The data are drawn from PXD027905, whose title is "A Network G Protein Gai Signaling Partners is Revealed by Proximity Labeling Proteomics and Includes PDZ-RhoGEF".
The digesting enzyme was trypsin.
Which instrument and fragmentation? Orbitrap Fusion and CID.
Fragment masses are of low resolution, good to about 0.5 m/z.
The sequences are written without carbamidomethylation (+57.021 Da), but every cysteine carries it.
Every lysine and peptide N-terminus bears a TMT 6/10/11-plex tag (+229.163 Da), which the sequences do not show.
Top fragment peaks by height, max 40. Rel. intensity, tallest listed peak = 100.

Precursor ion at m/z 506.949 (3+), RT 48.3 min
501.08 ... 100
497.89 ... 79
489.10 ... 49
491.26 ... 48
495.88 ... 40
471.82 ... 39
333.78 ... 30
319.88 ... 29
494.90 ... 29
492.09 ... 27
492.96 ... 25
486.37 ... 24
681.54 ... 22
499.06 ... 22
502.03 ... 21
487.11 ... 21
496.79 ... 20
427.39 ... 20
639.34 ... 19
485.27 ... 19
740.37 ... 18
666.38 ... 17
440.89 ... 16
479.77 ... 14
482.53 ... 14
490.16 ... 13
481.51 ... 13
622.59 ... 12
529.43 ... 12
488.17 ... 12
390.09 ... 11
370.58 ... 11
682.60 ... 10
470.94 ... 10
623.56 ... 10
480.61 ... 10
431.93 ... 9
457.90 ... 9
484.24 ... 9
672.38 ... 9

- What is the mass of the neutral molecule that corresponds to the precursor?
  Subtract 1.00728 from the m/z and multiply the result by 3: 1517.825 Da.

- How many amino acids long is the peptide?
  Residues: 11.

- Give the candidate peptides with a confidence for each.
  ELGHLTHQQAR
Confidence: 0.99
Alternatives: nothing close

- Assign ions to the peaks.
  333.78 b4(2+) | 427.39 y7(2+) | 440.89 b6(2+) | 484.24 y4-18 | 485.27 y4-17 | 495.88 y8(2+) | 501.08 prec-18(3+) | 639.34 y5 | 666.38 b4 | 740.37 y6

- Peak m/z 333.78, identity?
  The peak at m/z 333.78 is assigned to b4(2+), which represents the first 4 residues (ELGH), charge 2+.